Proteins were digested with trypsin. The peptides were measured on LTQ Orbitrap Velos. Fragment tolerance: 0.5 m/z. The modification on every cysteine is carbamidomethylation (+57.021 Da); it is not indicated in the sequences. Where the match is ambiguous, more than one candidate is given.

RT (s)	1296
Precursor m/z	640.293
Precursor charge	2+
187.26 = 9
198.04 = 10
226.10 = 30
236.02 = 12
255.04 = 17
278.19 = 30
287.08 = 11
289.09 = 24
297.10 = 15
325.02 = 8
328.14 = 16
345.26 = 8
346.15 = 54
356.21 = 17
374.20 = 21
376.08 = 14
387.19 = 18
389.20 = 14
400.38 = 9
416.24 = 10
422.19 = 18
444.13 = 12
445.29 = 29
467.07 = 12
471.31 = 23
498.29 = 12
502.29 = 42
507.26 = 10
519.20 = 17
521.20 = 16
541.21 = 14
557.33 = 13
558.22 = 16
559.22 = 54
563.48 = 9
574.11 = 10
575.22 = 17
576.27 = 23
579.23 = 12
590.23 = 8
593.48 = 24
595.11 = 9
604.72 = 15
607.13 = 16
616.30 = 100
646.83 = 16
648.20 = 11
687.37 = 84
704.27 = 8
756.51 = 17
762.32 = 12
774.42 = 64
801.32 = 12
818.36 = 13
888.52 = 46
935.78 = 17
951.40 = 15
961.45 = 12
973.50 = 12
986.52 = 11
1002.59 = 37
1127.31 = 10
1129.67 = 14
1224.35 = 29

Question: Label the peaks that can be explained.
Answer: [(289.09, "y3"), (346.15, "y4"), (445.29, "y5"), (502.29, "y6"), (559.22, "y7"), (616.30, "y8"), (687.37, "y9"), (774.42, "y10"), (888.52, "y11"), (1002.59, "y12"), (278.19, "b2"), (593.48, "b5"), (328.14, "y4-H2O"), (374.20, "b3-H2O"), (575.22, "b5-H2O"), (576.27, "b5-NH3"), (704.27, "b7-NH3"), (818.36, "b9-NH3"), (973.50, "b11-H2O")]

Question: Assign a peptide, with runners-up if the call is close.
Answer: YNNNSAGGGVGGGR (99%)